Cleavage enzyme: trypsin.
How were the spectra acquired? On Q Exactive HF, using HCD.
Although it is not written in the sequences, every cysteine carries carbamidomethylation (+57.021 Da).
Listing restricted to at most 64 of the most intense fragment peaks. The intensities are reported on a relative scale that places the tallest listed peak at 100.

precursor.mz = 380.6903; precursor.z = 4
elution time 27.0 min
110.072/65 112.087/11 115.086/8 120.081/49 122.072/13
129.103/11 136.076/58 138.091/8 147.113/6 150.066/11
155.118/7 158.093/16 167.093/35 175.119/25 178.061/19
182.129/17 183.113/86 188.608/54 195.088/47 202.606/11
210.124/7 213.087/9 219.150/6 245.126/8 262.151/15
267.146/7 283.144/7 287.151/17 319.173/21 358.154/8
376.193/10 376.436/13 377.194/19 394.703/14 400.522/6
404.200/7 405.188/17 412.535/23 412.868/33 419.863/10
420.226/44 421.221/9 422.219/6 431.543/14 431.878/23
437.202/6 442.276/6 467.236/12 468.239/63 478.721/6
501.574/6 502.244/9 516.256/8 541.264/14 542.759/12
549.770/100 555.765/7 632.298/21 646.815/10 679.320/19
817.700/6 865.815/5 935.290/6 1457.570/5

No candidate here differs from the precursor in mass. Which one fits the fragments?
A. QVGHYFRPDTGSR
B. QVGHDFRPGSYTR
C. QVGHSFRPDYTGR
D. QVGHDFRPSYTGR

The answer is A. b and y ions matched: 12 for A, 7 for B, 6 for C and 6 for D.

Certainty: 99%
Matched peaks: imm(H) 110.07, imm(R-NH3) 112.09, imm(F) 120.08, imm(Y) 136.08, y1-NH3 158.09, GH-CO internal 167.09, y1 175.12, GH internal 195.09, b4-H2O++ 202.61, b2-H2O 210.12, PD internal 213.09, y2-NH3 245.13, y2 262.15, b3-H2O 267.15, y3 319.17, GHY internal 358.15, p-H2O++++ 376.19, p-NH3++++ 376.44, y7++ 394.70, b4-H2O 404.20, b4-NH3 405.19, y10+++ 412.54, y10+++ M+1 412.87, y4 420.23, b4 422.22, y11+++ 431.54, y8++ 468.24, FRPD internal 516.26, y9++ 549.77, y6 632.30, y11++ 646.82